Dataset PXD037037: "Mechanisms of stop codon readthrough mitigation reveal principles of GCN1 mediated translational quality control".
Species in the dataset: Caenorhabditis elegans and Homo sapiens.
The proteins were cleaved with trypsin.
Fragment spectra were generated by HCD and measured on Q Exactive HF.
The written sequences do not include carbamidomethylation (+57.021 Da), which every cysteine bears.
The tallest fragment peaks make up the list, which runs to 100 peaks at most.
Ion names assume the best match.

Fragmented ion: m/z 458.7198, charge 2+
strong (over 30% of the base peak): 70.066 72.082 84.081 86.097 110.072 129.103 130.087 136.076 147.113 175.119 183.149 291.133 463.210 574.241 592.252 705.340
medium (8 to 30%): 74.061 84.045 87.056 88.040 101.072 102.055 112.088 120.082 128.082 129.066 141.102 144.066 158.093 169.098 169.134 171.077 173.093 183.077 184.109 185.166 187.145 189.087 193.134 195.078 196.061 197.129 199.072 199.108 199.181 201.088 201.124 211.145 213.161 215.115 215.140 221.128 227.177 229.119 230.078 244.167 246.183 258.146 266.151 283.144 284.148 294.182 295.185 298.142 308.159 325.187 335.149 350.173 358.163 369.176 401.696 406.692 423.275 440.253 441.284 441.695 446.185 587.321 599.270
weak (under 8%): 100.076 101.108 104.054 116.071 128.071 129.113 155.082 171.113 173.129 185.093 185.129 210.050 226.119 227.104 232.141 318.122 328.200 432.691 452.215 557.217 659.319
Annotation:
imm. L/I	86.10
y4+	592.25
y1+	175.12
imm. P	70.07
y3+	463.21
y4-H2O+	574.24
y5+	705.34
imm. Q	101.07
y2+	335.15
y6++	401.70
y1-NH3+	158.09
b3-NH3+	308.16
imm. R-NH3	112.09
imm. E	102.06
a1+	87.06
a2+	184.11
b2-NH3+	195.08
imm. E-H2O	84.05
b3+	325.19
y3-NH3+	446.19
imm. R	129.11
y2-NH3+	318.12
Best match: NPIEQCR (confidence 0.99)
Mods: only the fixed ones
Elemental formula: C36H61N13O13S
Precursor mass error: +2.0 ppm
Explained intensity: 36%
Cleavages seen: 6 of 6
Organism: Caenorhabditis elegans
Precursor neutral mass: 915.425 Da